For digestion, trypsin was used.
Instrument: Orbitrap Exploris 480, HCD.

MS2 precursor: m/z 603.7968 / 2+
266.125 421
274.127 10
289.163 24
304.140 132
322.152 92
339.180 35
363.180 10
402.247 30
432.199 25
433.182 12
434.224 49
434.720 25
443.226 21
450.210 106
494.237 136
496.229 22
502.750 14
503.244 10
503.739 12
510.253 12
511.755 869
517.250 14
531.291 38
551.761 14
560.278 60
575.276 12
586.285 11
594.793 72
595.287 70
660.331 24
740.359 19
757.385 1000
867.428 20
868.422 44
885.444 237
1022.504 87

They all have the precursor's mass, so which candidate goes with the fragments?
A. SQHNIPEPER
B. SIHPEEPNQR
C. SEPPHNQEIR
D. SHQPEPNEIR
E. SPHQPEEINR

The answer is E. In terms of matched b and y ions, the counts are 1 for A, 2 for B, 1 for C, 4 for D and 12 for E.

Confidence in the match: firm
Ion assignments: internal HQ 266.125, y2 289.163, b3-H2O 304.140, b3 322.152, internal PHQ 363.180, y3 402.247, b4-H2O 432.199, b4-NH3 433.182, y7-H2O^2 434.224, y7^2 443.226, b4 450.210, y8-H2O^2 502.750, y8-NH3^2 503.244, y8^2 511.755, y4 531.291, y9^2 560.278, parent-H2O^2 594.793, parent-NH3^2 595.287, y5 660.331, y6-NH3 740.359, y6 757.385, y7-H2O 867.428, y7-NH3 868.422, y7 885.444, y8 1022.504